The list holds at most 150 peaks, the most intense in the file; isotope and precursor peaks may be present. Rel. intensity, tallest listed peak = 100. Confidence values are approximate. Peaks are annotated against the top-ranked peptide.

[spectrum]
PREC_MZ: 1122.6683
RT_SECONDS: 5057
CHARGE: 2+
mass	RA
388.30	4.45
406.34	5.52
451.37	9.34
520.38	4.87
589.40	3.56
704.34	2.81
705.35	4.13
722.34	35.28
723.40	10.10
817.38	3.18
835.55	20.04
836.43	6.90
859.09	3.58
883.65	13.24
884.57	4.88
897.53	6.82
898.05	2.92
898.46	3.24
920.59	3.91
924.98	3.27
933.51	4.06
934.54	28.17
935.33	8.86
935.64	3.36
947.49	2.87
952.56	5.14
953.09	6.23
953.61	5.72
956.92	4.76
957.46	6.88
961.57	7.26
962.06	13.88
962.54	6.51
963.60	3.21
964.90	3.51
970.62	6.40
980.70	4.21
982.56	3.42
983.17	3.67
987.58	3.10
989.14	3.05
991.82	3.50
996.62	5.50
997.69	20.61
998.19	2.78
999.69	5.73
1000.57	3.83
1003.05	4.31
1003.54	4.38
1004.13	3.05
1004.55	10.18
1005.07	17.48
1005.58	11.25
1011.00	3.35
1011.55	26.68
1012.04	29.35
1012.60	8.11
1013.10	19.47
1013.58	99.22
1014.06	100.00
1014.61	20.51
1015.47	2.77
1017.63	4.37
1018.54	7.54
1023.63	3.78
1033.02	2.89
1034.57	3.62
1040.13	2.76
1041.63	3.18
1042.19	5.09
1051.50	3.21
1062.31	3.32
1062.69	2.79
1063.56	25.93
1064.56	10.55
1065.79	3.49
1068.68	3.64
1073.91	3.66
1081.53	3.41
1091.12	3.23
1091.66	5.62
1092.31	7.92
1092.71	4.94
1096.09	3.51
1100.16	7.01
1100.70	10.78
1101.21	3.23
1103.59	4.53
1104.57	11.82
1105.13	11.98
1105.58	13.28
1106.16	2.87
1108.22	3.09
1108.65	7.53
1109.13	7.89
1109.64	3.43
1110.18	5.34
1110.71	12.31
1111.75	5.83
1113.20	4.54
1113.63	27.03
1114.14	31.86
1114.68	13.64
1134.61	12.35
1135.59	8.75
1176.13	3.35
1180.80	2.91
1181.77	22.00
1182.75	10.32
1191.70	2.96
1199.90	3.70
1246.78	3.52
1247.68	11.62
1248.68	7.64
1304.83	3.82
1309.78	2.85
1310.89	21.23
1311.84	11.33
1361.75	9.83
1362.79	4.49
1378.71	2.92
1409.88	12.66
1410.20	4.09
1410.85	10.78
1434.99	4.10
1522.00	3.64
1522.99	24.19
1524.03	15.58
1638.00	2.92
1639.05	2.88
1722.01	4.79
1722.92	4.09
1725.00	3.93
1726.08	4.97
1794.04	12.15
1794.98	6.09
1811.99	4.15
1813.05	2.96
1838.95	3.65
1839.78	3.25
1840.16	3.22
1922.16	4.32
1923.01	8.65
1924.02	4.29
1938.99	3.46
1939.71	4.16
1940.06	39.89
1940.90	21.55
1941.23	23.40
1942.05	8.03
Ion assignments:
m/z 722.34: b4
m/z 934.54: b6
m/z 1113.63: precursor-H2O^2
m/z 1063.56: b7
m/z 1522.99: y8
m/z 1181.77: y5
m/z 1310.89: y6
m/z 997.69: y3
m/z 835.55: b5
m/z 1524.03: y8+i
m/z 883.65: y2
m/z 1409.88: y7
m/z 1134.61: b8
m/z 1110.71: y4
m/z 1794.04: b11
m/z 1247.68: b9
m/z 1311.84: y6+i
m/z 1064.56: b7+i
m/z 1182.75: y5+i
m/z 723.40: b4+i
m/z 1361.75: b10
m/z 451.37: y1
m/z 1135.59: b8+i
m/z 1248.68: b9+i
m/z 836.43: b5+i
m/z 1794.98: b11+i
m/z 1111.75: y4+i
m/z 406.34: b1
m/z 1726.08: y10+i
m/z 884.57: y2+i
m/z 520.38: b2
m/z 1362.79: b10+i
m/z 980.70: y3-NH3
m/z 705.35: b4-NH3
m/z 1725.00: y10
m/z 589.40: b3-H2O
m/z 817.38: b5-H2O
m/z 1638.00: y9
m/z 1639.05: y9+i
m/z 704.34: b4-H2O
ID: [iTRAQ8plex]-TNSDIVEALNK[iTRAQ8plex]K[iTRAQ8plex] (0.99)
Chemical formula: C77[13C]21H170N25[15N]3O30
Share of listed intensity explained: 33%
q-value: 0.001

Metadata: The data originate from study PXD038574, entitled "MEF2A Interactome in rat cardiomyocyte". In terms of species, the sample is from Rattus norvegicus. The protease here was trypsin. The instrument in this experiment was Orbitrap Fusion; ions were fragmented by CID. MS2 resolution: low (0.5 m/z tolerance).